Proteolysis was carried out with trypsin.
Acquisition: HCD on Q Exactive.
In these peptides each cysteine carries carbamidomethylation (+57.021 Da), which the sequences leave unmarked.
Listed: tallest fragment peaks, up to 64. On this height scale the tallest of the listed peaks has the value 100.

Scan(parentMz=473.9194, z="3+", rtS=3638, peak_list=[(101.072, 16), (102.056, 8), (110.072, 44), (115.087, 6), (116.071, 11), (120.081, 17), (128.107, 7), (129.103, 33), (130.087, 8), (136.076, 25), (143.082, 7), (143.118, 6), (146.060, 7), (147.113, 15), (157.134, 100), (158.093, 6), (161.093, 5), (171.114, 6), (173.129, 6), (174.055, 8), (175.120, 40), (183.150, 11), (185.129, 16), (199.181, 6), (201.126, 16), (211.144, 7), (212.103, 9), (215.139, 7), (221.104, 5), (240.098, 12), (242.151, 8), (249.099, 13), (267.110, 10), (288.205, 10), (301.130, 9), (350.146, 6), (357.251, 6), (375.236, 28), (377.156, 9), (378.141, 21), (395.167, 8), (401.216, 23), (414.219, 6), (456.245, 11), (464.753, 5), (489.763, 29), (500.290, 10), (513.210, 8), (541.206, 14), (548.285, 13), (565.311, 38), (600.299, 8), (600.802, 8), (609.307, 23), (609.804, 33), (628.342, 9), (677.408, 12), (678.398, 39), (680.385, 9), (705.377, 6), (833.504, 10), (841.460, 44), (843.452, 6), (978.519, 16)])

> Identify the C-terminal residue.
Arginine, written R.

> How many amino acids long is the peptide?
A total of 11 residues.

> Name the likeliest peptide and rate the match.
ALQEHYIW[Trp->Kynurenin]SLR (prob. 90%)

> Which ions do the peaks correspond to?
101.072 = Imm-Q, 102.056 = Imm-E, 110.072 = Imm-H, 136.076 = Imm-Y, 157.134 = a2, 158.093 = y1-NH3, 173.129 = int(SL-CO), 175.120 = y1, 185.129 = b2, 201.126 = int(SL), 242.151 = int(LQ), 249.099 = int(EH-H2O), 267.110 = int(EH), 288.205 = y2, 301.130 = int(HY), 375.236 = y3, 377.156 = int(QEH-H2O), 395.167 = int(QEH), 489.763 = y7++, 548.285 = y4-NH3, 565.311 = y4, 609.307 = y9-H2O++, 609.804 = y9-NH3++, 678.398 = y5, 841.460 = y6, 978.519 = y7

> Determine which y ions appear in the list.
y1, y2, y3, y4, y5, y6 and y7.

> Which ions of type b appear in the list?
b2.

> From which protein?
Myosin phosphatase Rho-interacting protein (Mprip, Q5SWZ5, Mus musculus), residues 1862 to 1872.